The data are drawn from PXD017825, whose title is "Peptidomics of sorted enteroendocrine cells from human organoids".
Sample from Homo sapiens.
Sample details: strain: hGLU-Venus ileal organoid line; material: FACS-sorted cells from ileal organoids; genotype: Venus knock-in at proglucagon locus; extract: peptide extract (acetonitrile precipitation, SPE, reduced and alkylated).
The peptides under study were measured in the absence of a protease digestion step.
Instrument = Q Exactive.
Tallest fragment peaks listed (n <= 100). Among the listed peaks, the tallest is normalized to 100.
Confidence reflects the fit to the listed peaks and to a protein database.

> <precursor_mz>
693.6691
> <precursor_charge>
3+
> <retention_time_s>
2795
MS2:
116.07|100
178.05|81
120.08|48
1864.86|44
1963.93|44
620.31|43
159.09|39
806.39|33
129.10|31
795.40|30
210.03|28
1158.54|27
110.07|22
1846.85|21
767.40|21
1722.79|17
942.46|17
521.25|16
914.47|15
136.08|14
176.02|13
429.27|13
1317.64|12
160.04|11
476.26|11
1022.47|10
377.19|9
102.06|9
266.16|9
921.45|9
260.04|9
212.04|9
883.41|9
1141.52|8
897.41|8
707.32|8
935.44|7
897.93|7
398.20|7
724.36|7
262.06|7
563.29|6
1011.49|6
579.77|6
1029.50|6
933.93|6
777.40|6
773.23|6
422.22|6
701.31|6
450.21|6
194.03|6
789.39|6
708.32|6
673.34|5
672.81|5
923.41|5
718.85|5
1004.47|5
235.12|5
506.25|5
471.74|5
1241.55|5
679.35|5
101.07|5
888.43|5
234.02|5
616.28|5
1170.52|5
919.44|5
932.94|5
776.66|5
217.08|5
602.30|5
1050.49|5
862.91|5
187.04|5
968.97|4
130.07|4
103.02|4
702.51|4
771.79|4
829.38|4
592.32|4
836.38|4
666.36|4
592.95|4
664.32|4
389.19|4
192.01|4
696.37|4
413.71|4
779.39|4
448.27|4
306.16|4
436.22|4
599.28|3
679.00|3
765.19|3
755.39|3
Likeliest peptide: HKEDTLAFSEWGSPHAAVP
Match confidence: 99%
PTMs: none
Formula: C94H135N25O29
Calculated mass: 2077.9858 Da
Error: -0.1 ppm
Intensity explained: 51%
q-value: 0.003
From protein: Pancreatic polypeptide prohormone (PPY, P01298)
Observed mass: 2077.985 Da
Residues whose order the peaks leave open: H1-K2, E3-L6, G12-H15
Interpreted peaks: y1 = 116.07, y9 = 921.45, y10 = 1050.49, b2 = 266.16, b6 = 724.36, b7 = 795.40, b7²⁺ = 398.20, b8 = 942.46, b8²⁺ = 471.74, b9 = 1029.50, b10 = 1158.54, b10²⁺ = 579.77, b11²⁺ = 672.81, b15 = 1722.79, b16²⁺ = 897.41, b17 = 1864.86, b17²⁺ = 932.94, b18 = 1963.93, b3-H2O = 377.19, b6-NH3 = 707.32, b7-H2O²⁺ = 389.19, b9-H2O = 1011.49, b9-H2O²⁺ = 506.25, b10-NH3 = 1141.52, b17-H2O = 1846.85, a6 = 696.37, a7 = 767.40, a8 = 914.47, internal DT = 217.08, internal PH = 235.12, internal PHA = 306.16, internal PHAAV = 476.26, E immonium = 102.06, H immonium = 110.07, F immonium = 120.08, W immonium = 159.09